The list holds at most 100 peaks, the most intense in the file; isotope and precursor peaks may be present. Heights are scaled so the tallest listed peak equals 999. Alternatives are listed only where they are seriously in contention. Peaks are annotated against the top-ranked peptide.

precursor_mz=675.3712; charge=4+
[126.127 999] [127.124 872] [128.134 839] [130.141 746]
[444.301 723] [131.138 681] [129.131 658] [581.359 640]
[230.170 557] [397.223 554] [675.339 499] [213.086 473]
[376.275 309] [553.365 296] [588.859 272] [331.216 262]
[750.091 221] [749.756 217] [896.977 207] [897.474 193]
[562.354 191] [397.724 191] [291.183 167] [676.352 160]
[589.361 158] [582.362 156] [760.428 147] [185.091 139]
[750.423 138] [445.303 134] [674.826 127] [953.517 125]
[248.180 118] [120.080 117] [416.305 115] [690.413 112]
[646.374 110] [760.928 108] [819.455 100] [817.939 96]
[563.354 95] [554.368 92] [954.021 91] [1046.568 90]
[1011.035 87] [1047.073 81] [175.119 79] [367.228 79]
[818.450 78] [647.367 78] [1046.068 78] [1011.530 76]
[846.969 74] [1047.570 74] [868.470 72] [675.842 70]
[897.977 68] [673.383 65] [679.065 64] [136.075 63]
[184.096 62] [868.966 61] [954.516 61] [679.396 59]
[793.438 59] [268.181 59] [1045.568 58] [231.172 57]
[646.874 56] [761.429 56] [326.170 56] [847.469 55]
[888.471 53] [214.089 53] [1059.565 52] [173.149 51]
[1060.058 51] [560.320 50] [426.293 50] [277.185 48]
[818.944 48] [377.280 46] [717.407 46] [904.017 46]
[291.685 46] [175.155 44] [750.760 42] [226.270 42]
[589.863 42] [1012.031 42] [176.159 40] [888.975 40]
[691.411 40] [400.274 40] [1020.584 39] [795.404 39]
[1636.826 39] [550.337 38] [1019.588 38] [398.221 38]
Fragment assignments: 376.275 y1 +K(tmt), 562.354 y2 +W, 690.413 y3 +Q, 819.455 y4 +E, 588.859 y5++ +K(tmt), 646.374 y6++ +D, 760.428 y7++ +K(succ), 817.939 y8++ +D, 868.470 y9++ +T, 896.977 y10++ +G, 953.517 y11++ +L, 1011.035 y12++ +D, 1059.565 y13++ +P, 331.216 b1 +(tmt)-T, 444.301 b2 +L, 581.359 b3 +H, 291.183 b3++, 793.438 b5 +PD, 397.223 b5++, 673.383 y3-NH3, 426.293 b2-H2O, 416.305 a2, 553.365 a3, 185.091 internal PD-CO, 213.086 internal PD, 326.170 internal PDL, 230.170 tag ion, 126.127 reporter, 127.124 reporter, 128.134 reporter, 129.131 reporter, 130.141 reporter, 131.138 reporter, 214.089 internal PD isotope, 231.172 tag ion isotope, 291.685 b3++ isotope, 377.280 y1 isotope, 397.724 b5++ isotope, 445.303 b2 isotope, 554.368 a3 isotope, 563.354 y2 isotope, 582.362 b3 isotope, 589.361 y5++ isotope, 589.863 y5++ 2nd isotope, 646.874 y6++ isotope, 691.411 y3 isotope, 760.928 y7++ isotope, 761.429 y7++ 2nd isotope, 868.966 y9++ isotope, 897.474 y10++ isotope, 897.977 y10++ 2nd isotope, 954.021 y11++ isotope, 954.516 y11++ 2nd isotope, 1011.530 y12++ isotope, 1012.031 y12++ 2nd isotope, 1060.058 y13++ isotope
Sequence: (tmt)-TLHPDLGTDK(succ)DK(tmt)EQWK(tmt)
Conf.: 90%
Other candidates: none
Elemental formula: C112[13C]12H195N26[15N]3O37
Theoretical neutral mass: 2697.4582 Da
Mass error: -0.9 ppm
Bonds covered: 15 of 15
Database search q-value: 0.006
Protein match: L-lactate dehydrogenase A chain (LDHA, P00338)
Position in protein: 213-228
Observed mass: 2697.456 Da

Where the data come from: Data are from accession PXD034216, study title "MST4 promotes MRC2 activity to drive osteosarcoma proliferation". The origin of the sample is Homo sapiens. Sample details: strain: SaOS-2; material: osteosarcoma cells; tmt mix: MST4 overexpression and empty vector control, three replicates each. Proteolysis was carried out with trypsin. Measured on Orbitrap Fusion (HCD).